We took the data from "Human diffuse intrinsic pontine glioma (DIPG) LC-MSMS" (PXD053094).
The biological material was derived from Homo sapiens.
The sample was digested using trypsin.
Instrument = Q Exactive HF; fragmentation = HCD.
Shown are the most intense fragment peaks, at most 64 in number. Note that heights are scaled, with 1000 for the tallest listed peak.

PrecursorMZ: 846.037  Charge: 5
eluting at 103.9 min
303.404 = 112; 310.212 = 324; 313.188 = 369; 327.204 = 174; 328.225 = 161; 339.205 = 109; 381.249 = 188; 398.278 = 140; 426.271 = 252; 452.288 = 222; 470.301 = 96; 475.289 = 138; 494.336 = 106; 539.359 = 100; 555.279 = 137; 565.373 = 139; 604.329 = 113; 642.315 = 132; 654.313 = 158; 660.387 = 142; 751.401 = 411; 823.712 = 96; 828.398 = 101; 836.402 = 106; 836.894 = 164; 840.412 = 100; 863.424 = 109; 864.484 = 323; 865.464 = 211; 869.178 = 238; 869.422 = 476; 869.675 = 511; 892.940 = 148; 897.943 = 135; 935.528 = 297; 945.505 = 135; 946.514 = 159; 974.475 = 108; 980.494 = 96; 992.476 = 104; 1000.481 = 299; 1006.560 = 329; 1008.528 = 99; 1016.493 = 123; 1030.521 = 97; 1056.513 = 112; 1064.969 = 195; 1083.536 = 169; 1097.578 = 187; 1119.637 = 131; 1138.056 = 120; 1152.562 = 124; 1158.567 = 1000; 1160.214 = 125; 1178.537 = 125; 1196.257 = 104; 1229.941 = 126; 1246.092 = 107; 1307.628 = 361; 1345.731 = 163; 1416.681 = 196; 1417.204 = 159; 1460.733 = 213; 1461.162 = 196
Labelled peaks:
y4 475.289
y5 +E 604.329
y6 +F 751.401
y7 +I 864.484
y8 +A 935.528
y9 +A 1006.560
y10 +L 1119.637
y15++ 836.402
y16++ +I 892.940
y18++ +SQ 1000.481
y20++ +FQ 1138.056
y22++ +SE 1246.092
y25++ +PLM 1416.681
y27+++ +KS 1016.493
y31+++ 1158.567
y32+++ +I 1196.257
y33+++ +T 1229.941
b4 313.188
b5 +L 426.271
b6 +L 539.359
a5 398.278
int LLT-H2O 310.212
int LLT 328.225
int PEAEK 555.279
int PEAEKS 642.315
Top hit: AVAALLTIPEAEKSPLMSEFQSQISSNPELAAIFESIQK plus a potassium ion in place of a proton (+37.956 Da), site not determined, 0.90